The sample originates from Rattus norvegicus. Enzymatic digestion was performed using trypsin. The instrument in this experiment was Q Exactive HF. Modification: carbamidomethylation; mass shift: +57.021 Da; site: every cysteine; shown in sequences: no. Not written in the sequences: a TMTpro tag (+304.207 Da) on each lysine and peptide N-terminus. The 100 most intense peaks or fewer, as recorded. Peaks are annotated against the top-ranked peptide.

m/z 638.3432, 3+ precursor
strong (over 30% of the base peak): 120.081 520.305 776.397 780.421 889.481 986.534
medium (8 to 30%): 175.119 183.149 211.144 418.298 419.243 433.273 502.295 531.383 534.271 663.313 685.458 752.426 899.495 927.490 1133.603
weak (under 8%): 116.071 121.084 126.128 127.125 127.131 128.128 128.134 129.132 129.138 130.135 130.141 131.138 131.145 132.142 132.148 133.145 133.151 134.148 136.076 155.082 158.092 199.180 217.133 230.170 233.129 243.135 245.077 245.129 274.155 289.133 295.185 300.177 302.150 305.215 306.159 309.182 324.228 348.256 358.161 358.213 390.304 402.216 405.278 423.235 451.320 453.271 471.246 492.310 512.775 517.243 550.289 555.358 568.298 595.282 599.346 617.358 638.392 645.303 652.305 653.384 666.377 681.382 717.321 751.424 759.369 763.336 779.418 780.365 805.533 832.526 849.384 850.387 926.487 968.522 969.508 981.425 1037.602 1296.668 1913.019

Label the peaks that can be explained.
175.119 [y1 +R], 306.159 [y2 +M], 419.243 [y3 +L], 534.271 [y4 +D], 663.313 [y5 +E], 776.397 [y6 +L], 889.481 [y7 +L], 986.534 [y8 +P], 1133.603 [y9 +F], 1296.668 [y10 +Y], 433.273 [b1 +Q], 520.305 [b2 +S], 617.358 [b3 +P], 780.421 [b4 +Y], 927.490 [b5 +F], 158.092 [y1-NH3], 289.133 [y2-NH3], 402.216 [y3-NH3], 517.243 [y4-NH3], 645.303 [y5-H2O], 759.369 [y6-NH3], 968.522 [y8-H2O], 969.508 [y8-NH3], 502.295 [b2-H2O], 599.346 [b3-H2O], 405.278 [a1], 492.310 [a2], 752.426 [a4], 899.495 [a5], 1913.019 [prec], 183.149 [internal PL-CO], 211.144 [internal PL], 217.133 [internal FP-CO], 243.135 [internal LE], 245.077 [internal ED], 245.129 [internal FP], 324.228 [internal PLL], 358.161 [internal LED], 358.213 [internal FPL], 453.271 [internal PLLE], 471.246 [internal LLED], 568.298 [internal PLLED], 681.382 [internal PLLEDL], 120.081 [immonium F], 136.076 [immonium Y], 305.215 [tag ion], 126.128 [reporter ion], 127.125 [reporter ion], 127.131 [reporter ion], 128.128 [reporter ion], 128.134 [reporter ion], 129.132 [reporter ion], 129.138 [reporter ion], 130.135 [reporter ion], 130.141 [reporter ion], 131.138 [reporter ion], 131.145 [reporter ion], 132.142 [reporter ion], 132.148 [reporter ion], 133.145 [reporter ion], 133.151 [reporter ion], 134.148 [reporter ion], 121.084 [immonium F M+1]

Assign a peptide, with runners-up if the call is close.
QSPYFPLLEDLMR
Assignment confidence: confident, 99%

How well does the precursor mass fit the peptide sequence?
That is an error of -0.6 ppm, since the calculated m/z is 638.3436.

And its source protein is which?
Calmodulin-regulated spectrin-associated protein 1 (Camsap1, D3Z8E6), residues 253 to 265.

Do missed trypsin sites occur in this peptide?
Zero.